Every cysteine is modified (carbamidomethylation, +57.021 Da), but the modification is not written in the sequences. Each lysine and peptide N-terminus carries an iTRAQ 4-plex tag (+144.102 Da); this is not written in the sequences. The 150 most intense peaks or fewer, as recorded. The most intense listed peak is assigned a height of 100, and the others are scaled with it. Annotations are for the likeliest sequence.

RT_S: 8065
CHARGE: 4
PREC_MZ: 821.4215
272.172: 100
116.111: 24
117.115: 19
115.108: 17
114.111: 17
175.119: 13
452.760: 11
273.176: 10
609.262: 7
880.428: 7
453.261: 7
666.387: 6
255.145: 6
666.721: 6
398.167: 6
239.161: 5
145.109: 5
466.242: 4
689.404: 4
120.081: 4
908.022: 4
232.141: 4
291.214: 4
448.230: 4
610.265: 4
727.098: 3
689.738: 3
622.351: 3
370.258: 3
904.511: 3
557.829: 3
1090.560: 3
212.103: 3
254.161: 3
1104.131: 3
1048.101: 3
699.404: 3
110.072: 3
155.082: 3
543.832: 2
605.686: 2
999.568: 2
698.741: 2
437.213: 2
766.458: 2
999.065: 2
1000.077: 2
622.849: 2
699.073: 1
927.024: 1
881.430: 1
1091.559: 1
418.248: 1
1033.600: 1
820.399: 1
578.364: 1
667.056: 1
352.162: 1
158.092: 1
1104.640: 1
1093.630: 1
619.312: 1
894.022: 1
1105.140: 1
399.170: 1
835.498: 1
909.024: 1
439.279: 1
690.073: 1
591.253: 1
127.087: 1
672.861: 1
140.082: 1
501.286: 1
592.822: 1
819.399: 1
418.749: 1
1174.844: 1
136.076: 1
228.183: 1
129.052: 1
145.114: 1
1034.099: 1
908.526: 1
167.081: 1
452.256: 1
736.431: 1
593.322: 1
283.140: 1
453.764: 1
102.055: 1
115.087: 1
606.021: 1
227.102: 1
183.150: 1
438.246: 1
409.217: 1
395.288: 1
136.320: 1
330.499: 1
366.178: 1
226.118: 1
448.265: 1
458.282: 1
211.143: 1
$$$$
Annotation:
272.172 → y2
116.111 → reporter
117.115 → reporter
115.108 → reporter
114.111 → reporter
175.119 → y1
452.760 → b6-H3PO4 2+
273.176 → y2 iso1
880.428 → y10
453.261 → b6-H3PO4 2+ iso1
255.145 → y2-NH3
398.167 → internal-PGAGD
145.109 → whole tag
466.242 → b3
120.081 → immonium F
908.022 → b13-H3PO4 2+
232.141 → b1
448.230 → b3-H2O
622.351 → b9-H3PO4 2+
370.258 → internal-PK
904.511 → b6-H3PO4
557.829 → b8-H3PO4 2+
1090.560 → y12
212.103 → internal-PGG
254.161 → y2-H2O
155.082 → internal-PG
437.213 → internal-PGGPGA
622.849 → b9-H3PO4 2+ iso1
881.430 → y10 iso1
1091.559 → y12 iso1
418.248 → b5 2+
158.092 → y1-NH3
399.170 → internal-PGAGD iso1
835.498 → b5
909.024 → b13-H3PO4 2+ iso2
127.087 → internal-PG-CO
501.286 → b7-H3PO4 2+
418.749 → b5 2+ iso1
908.526 → b13-H3PO4 2+ iso1
283.140 → internal-GPGA
453.764 → b6-H3PO4 2+ iso2
102.055 → immonium E
183.150 → internal-PL-CO
438.246 → a3
366.178 → internal-PGGPG
226.118 → internal-PGA
211.143 → internal-PL
Sequence: SFSPKS[Phospho]PLELGEKLS[Phospho]PLPGGPGAGDPR - fairly high
Modifications: phosphorylation on S6 and phosphorylation on S15 | Elemental formula: C132[13C]9H230N35[15N]3O47P2 | Calculated mass: 3281.6464 Da | Precursor error: +3.2 ppm | Explained intensity: 74% | Bond coverage: 7 of 26 | Taxon: Mus musculus | Order taken from the database: F2-S3, P4-K5, S6-S15, P16-L17, P18-D25

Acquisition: The sample derives from Mus musculus. Proteins were digested with trypsin. Instrument | Q Exactive.